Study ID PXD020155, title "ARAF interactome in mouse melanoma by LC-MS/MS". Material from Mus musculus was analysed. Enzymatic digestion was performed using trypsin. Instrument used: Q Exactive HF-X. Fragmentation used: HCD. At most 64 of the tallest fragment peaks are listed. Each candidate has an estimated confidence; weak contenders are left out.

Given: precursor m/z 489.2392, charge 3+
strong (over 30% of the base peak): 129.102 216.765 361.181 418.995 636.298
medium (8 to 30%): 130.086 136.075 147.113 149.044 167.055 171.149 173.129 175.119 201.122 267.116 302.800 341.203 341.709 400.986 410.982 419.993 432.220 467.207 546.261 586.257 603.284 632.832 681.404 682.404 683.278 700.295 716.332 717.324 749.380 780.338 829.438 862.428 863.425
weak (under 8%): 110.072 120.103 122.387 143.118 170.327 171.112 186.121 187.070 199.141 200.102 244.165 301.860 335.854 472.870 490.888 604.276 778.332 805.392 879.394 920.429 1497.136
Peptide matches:
- KTGYGEINGNAGER, 99%
Modifications: none
Calculated mass: 1464.6957 Da
Mass error: +0.0 ppm
Intensity explained: 28%
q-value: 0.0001
Taxon: Mus musculus
Order taken from the database: K1-E6, G12-E13
Peak annotations: 175.12 = y1 +R, 361.18 = y3 +GE, 432.22 = y4 +A, 546.26 = y5 +N, 603.28 = y6 +G, 717.32 = y7 +N, 636.30 = b6, 749.38 = b7 +I, 863.43 = b8 +N, 586.26 = y6-17, 700.30 = y7-17, 136.08 = immonium Y